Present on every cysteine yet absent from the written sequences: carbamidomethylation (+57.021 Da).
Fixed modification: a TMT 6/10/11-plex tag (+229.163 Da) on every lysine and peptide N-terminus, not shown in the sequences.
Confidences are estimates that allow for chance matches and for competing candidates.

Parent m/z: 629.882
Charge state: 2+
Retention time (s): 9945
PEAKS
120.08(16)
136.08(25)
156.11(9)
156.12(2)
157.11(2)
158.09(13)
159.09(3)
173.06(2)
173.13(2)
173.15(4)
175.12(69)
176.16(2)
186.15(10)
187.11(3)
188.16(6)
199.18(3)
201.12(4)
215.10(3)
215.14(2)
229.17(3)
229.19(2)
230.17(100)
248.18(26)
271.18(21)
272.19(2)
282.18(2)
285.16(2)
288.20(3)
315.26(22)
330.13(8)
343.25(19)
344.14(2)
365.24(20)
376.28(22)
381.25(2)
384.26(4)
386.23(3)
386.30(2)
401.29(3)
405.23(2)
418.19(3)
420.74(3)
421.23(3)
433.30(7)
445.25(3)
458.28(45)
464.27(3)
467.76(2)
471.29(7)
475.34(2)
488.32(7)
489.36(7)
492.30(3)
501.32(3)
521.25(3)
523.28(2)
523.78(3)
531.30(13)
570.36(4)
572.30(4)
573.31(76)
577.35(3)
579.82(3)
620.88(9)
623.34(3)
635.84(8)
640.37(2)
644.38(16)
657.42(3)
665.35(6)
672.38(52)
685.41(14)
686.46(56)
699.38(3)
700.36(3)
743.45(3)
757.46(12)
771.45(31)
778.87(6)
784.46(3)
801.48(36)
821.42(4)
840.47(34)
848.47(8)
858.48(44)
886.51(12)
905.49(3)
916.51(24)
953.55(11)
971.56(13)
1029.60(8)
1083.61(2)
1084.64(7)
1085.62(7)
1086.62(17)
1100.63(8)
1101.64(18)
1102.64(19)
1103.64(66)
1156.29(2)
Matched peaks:
157.11	y1-H2O
158.09	y1-NH3
173.13	internal-SL-CO
175.12	y1
187.11	internal-VS
201.12	internal-SL
215.10	internal-DV
230.17	whole tag
271.18	y2-NH3
288.20	y2
315.26	a1
330.13	internal-DDV
343.25	b1
384.26	y3-NH3
401.29	y3
458.28	b2
471.29	y4-NH3
488.32	y4
570.36	y5-NH3
573.31	b3
620.88	parent-H2O++
644.38	a4
672.38	b4
686.46	y6
743.45	a5
771.45	b5
784.46	y7-NH3
801.48	y7
840.47	b6-H2O
858.48	b6
916.51	y8
953.55	b7-H2O
971.56	b7
1084.64	b8
Match: IDDVVSLIR
Conf.: high
Monoisotopic mass: 1257.7495 Da; From protein: Complement component C9 (C9, P02748); Termini: one end was not made by the enzyme

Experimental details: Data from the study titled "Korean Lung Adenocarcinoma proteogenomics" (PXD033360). Species sampled: Homo sapiens. The proteins underwent trypsin digestion. Run on Q Exactive, fragmented with HCD.